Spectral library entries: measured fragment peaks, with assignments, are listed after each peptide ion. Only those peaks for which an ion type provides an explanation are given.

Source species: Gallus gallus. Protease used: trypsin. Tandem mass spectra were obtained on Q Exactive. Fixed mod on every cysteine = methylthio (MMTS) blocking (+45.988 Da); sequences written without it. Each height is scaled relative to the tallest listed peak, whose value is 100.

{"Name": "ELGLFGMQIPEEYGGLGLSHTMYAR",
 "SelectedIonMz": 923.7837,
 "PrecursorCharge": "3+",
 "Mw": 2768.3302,
 "mz_array": [1780.8346, 1554.7372, 1425.6876, 1262.6337, 1205.6176, 1035.5028, 947.4611, 890.9198, 881.9129, 865.3978, 778.3671, 641.3070, 599.3201, 464.1961, 391.1976, 356.1452, 300.1546, 225.1206, 175.1192, 136.0763, 120.0810, 101.0712],
 "intensity_array": [56.1, 8.1, 16.1, 24.0, 7.8, 23.5, 20.1, 100.0, 11.1, 15.7, 11.9, 7.6, 9.7, 11.0, 7.9, 17.1, 19.6, 15.8, 12.0, 15.1, 16.8, 11.5],
 "ion": ["y16", "y14", "y13", "y12", "y11", "y9", "y17++", "y16++", "y16-H2O++", "y7", "y6", "y5", "b6-H2O", "internal FGMQ", "internal YGGL", "internal PEE", "b3", "b2-H2O", "y1", "Y immonium", "F immonium", "Q immonium"]}
Estimated confidence: 99%

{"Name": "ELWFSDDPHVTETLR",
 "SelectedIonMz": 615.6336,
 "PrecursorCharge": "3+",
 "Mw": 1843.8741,
 "mz_array": [952.5233, 855.4688, 718.4098, 708.8405, 635.3038, 619.3408, 476.7646, 428.2381, 243.1340, 235.1187, 215.1390, 175.1191, 159.0926, 120.0811, 110.0717, 102.0554],
 "intensity_array": [30.8, 11.9, 39.6, 29.7, 23.3, 41.1, 70.0, 28.9, 10.2, 31.2, 43.9, 19.9, 100.0, 37.8, 21.8, 9.9],
 "ion": ["y8", "y7", "y6", "y12++", "y11++", "y5", "y8++", "y7++", "b2", "internal PH", "a2", "y1", "W immonium", "F immonium", "H immonium", "a1"]}
Estimated confidence: 99%

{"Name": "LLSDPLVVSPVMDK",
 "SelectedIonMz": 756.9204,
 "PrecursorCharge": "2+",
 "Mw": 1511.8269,
 "mz_array": [1286.6660, 1199.6349, 1084.6067, 987.5533, 874.4705, 775.4012, 676.3333, 589.3019, 542.8077, 429.2340, 413.2036, 393.1801, 310.2119, 300.1216, 227.1742, 211.1441, 199.1774],
 "intensity_array": [30.4, 9.0, 59.5, 14.1, 37.3, 48.1, 49.8, 51.3, 17.7, 11.4, 13.1, 17.8, 18.2, 9.1, 49.5, 29.4, 100.0],
 "ion": ["y12", "y11", "y10", "y9", "y8", "y7", "y6", "y5", "y10++", "b4", "internal LSDP", "y3", "internal PLV", "internal SDP", "b2", "internal PL", "a2"]}
Estimated confidence: 99%

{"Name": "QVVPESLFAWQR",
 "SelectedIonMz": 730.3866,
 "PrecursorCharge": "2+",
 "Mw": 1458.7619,
 "mz_array": [1232.6444, 1133.5737, 1036.5186, 907.4781, 820.4474, 721.3845, 707.3604, 567.2899, 560.2952, 489.2561, 327.2027, 314.1353, 309.1910, 228.1343, 210.1237, 200.1392, 175.1163, 159.0905, 120.0811, 101.0709],
 "intensity_array": [20.6, 100.0, 7.3, 18.9, 5.3, 4.4, 9.5, 8.3, 6.1, 4.0, 11.5, 5.3, 13.1, 36.6, 19.8, 35.3, 12.8, 9.7, 11.0, 5.5],
 "ion": ["y10", "y9", "y8", "y7", "y6", "prec-H2O++", "y5", "y9++", "y4", "y3", "b3", "internal PES", "b3-H2O", "b2", "b2-H2O", "a2", "y1", "W immonium", "F immonium", "a1"]}
Estimated confidence: 99%